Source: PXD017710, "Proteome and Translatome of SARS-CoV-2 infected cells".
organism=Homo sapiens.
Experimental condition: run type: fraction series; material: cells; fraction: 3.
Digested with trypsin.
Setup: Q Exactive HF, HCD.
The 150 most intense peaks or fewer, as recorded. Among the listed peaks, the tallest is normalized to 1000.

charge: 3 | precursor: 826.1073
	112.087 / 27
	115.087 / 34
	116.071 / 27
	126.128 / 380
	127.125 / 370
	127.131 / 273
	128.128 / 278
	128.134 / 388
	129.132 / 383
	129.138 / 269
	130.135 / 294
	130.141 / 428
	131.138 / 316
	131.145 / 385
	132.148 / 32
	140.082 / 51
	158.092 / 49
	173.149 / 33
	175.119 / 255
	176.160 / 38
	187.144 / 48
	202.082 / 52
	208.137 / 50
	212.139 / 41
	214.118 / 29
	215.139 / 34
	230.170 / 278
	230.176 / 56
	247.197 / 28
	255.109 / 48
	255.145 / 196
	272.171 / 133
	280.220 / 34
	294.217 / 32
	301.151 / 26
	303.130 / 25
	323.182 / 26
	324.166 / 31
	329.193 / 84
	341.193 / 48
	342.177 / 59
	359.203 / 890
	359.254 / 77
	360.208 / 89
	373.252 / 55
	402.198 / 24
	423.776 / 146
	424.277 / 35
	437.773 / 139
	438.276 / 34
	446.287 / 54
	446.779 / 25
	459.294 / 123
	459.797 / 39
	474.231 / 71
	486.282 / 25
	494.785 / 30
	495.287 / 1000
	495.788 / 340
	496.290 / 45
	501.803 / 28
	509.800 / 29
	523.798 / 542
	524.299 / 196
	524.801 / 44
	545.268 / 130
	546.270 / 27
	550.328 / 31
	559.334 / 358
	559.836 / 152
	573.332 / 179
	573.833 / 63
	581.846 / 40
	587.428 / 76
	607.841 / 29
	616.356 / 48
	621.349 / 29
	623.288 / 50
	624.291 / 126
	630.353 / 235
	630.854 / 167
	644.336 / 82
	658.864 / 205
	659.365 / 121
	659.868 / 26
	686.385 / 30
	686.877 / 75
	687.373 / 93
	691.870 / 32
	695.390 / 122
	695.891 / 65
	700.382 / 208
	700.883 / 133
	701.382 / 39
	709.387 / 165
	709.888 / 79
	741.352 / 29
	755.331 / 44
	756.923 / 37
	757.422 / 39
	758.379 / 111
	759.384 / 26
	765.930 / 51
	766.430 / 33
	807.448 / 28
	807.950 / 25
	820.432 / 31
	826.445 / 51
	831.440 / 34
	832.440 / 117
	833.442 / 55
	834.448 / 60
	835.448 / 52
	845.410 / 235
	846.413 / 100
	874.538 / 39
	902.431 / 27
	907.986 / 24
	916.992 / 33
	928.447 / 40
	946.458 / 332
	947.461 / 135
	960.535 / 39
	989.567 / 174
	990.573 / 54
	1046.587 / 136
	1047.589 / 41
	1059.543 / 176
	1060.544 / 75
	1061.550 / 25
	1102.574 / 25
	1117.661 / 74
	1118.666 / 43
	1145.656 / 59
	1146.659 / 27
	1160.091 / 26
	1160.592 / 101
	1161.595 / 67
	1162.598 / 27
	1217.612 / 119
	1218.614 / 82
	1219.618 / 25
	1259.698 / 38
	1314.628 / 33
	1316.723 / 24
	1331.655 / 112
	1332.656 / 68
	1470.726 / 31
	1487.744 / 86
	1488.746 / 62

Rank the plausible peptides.
  (tmt)-K(tmt)GTEN(deam)GVNGTLTSNVADSPR	99%

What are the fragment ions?
175.119: y1, 272.171: y2, 359.203: y3, 474.231: y4, 545.268: y5, 644.336: y6, 758.379: y7, 845.410: y8, 946.458: y9, 1059.543: y10, 1160.592: y11, 1217.612: y12, 1331.655: y13, 1487.744: y15, 587.428: b1, 294.217: b1^2, 373.252: b3^2, 874.538: b4, 437.773: b4^2, 989.567: b5, 495.287: b5^2, 1046.587: b6, 523.798: b6^2, 1145.656: b7, 573.332: b7^2, 1259.698: b8, 630.353: b8^2, 1316.723: b9, 658.864: b9^2, 709.387: b10^2, 765.930: b11^2, 916.992: b14^2, 158.092: y1-NH3, 255.145: y2-NH3, 341.193: y3-H2O, 342.177: y3-NH3, 741.352: y7-NH3, 928.447: y9-H2O, 1314.628: y13-NH3, 1470.726: y15-NH3, 486.282: b5-H2O^2, 621.349: b8-H2O^2, 700.382: b10-H2O^2, 756.923: b11-H2O^2, 757.422: b11-NH3^2, 807.448: b12-H2O^2, 907.986: b14-H2O^2, 1117.661: a7, 187.144: int. TL-CO, 202.082: int. SN, 214.118: int. VN, 215.139: int. TL, 301.151: int. SNV, 303.130: int. TSN, 402.198: int. TSNV, 112.087: imm R-NH3, 230.170: tag ion, 126.128: reporter, 127.125: reporter, 127.131: reporter, 128.128: reporter, 128.134: reporter, 129.132: reporter, 129.138: reporter, 130.135: reporter, 130.141: reporter, 131.138: reporter, 131.145: reporter, 132.148: reporter isotope, 360.208: y3 isotope, 438.276: b4^2 isotope, 495.788: b5^2 isotope, 496.290: b5^2 2nd isotope, 524.299: b6^2 isotope, 524.801: b6^2 2nd isotope, 546.270: y5 isotope, 573.833: b7^2 isotope, 630.854: b8^2 isotope, 659.365: b9^2 isotope, 659.868: b9^2 2nd isotope, 700.883: b10-H2O^2 isotope, 701.382: b10-H2O^2 2nd isotope, 709.888: b10^2 isotope, 759.384: y7 isotope, 766.430: b11^2 isotope, 807.950: b12-H2O^2 isotope, 846.413: y8 isotope, 947.461: y9 isotope, 990.573: b5 isotope, 1047.589: b6 isotope, 1060.544: y10 isotope, 1061.550: y10 2nd isotope, 1118.666: a7 isotope, 1146.659: b7 isotope, 1161.595: y11 isotope, 1162.598: y11 2nd isotope, 1218.614: y12 isotope, 1219.618: y12 2nd isotope, 1332.656: y13 isotope, 1488.746: y15 isotope

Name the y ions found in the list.
y1, y2, y3, y4, y5, y6, y7, y8, y9, y10, y11, y12, y13 and y15.

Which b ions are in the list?
b1, b3, b4, b5, b6, b7, b8, b9, b10, b11 and b14.

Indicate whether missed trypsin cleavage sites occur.
The sequence shows 1: after K1.